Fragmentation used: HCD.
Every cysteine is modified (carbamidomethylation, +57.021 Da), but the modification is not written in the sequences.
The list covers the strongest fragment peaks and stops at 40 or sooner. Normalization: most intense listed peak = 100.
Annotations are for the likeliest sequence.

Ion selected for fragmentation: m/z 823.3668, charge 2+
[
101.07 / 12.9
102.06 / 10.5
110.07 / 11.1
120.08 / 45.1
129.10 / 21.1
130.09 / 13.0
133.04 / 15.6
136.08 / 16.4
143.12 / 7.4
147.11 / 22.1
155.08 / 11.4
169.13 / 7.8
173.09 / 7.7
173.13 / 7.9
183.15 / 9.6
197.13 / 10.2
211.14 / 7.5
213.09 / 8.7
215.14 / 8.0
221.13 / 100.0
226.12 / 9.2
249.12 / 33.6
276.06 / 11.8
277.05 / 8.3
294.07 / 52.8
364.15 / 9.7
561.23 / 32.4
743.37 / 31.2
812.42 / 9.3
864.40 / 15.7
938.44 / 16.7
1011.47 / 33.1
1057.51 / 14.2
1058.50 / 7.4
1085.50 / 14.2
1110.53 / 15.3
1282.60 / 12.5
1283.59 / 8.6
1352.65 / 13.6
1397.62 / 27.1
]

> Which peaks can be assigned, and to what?
294.07  y2 +CN(deam)
561.23  y5 +PGL
864.40  y7 +RF
1011.47  y8 +F
1110.53  y9 +V
1282.60  y11 +GD
1397.62  y12 +D
249.12  b2 +TF
364.15  b3 +D
938.44  b8
1085.50  b9 +F
1352.65  b12 +PGL
276.06  y2-H2O
277.05  y2-NH3
221.13  a2
1057.51  a9
155.08  int. PG
120.08  imm(F)
133.04  imm(C(cam))

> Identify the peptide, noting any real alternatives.
TFDGDVFRFPGLCN(deam)
Est. probability: 0.99